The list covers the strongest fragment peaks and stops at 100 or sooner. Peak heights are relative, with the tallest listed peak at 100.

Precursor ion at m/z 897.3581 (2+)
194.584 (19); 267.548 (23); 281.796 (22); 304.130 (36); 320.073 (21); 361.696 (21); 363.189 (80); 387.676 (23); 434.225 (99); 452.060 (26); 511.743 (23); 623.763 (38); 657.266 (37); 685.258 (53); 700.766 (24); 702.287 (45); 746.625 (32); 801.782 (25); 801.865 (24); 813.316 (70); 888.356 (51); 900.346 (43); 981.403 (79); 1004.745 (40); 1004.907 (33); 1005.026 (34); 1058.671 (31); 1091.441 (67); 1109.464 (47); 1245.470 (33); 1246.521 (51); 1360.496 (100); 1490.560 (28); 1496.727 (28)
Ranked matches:
1) [Formyl]-QFEDHQSSEEDASEK [0.90]
Modifications: formylation on the N-terminus
Elemental formula: C72H104N20O34
Calculated mass: 1792.7024 Da
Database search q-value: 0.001
Source protein: Nucleoporin NUP159 (NUP159, P40477)
Location: 1035-1049
Observed mass: 1792.702 Da
Labelled peaks:
b2	304.130
y3	363.189
y4	434.225
y11^2	623.763
a5	657.266
b5	685.258
b6	813.316
precursor-H2O^2	888.356
b7	900.346
y9	981.403
y10-H2O	1091.441
y10	1109.464
b10	1245.470
y11	1246.521
b11	1360.496

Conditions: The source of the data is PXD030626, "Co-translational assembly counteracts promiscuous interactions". The sample derives from Saccharomyces cerevisiae. Sample details: material: affinity pull-down eluate. Digested with trypsin. For these measurements the instrument was Orbitrap Fusion Lumos. Peaks come from MaxQuant's processed lists, in which most multiply charged fragments are given as 1+.